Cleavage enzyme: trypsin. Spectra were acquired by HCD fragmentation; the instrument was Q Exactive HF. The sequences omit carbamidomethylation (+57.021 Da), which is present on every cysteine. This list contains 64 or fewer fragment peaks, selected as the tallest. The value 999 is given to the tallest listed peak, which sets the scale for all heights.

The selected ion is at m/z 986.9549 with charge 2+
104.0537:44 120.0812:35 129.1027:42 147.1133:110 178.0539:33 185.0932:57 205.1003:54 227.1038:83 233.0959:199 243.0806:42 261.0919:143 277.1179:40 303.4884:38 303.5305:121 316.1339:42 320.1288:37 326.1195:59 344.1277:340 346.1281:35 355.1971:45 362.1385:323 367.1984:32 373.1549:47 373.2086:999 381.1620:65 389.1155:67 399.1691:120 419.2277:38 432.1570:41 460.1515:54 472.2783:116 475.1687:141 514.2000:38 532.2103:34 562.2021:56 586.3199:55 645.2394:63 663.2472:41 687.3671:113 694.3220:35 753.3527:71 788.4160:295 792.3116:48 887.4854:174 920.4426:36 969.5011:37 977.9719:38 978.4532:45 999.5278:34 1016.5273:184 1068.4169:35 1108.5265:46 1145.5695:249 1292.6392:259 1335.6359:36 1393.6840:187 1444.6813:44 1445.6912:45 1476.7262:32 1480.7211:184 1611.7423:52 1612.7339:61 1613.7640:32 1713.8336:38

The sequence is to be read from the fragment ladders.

Precursor at m/z 986.9549 and 2+, hence neutral mass 1971.895 Da.

y ladder, read from the C-terminal end, beginning with water plus a proton (19.018):
y1 147.1133: +128.0955 = K
y3 373.2086: +226.0953 = a gap, perhaps E + P
y4 472.2783: +99.0697 = V
y5 586.3199: +114.0416 = N
y6 687.3671: +101.0472 = T
y7 788.4160: +101.0489 = T
y8 887.4854: +99.0694 = V
y9 1016.5273: +129.0419 = E
y10 1145.5695: +129.0422 = E
y11 1292.6392: +147.0697 = F
y12 1393.6840: +101.0448 = T
y13 1480.7211: +87.0371 = S
Remainder from the last y ion to MH+: 492.18 = residues left unassigned

The b series goes from the N-terminus, and its starting value is a proton (1.007):
b2 261.0919: +260.0846 = a gap, perhaps E + M
b3 362.1385: +101.0466 = T

The complement of y 1480.7211 lies 131.05 from b 362.1385: M

From these steps alone: <260.0846>TMSTFEEVTTNV<226.0953>K.

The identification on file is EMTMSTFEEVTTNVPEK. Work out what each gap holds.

Gap 260.0846 -> EM (260.083)
Gap 226.0953 -> PE (226.095)
The peptide's calculated mass is 1971.881 Da.

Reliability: 99%
Annotated peaks:
104.0537	M immonium
120.0812	F immonium
129.1027	y1-18
147.1133	y1
227.1038	int. PE
233.0959	a2
243.0806	b2-18
261.0919	b2
277.1179	int. FE
320.1288	int. TMS
344.1277	b3-18
355.1971	y3-18
362.1385	b3
373.2086	y3
472.2783	y4
475.1687	b4-18
562.2021	b5-18
586.3199	y5
663.2472	b6-18
687.3671	y6
788.4160	y7
887.4854	y8
1016.5273	y9
1145.5695	y10
1292.6392	y11
1393.6840	y12
1480.7211	y13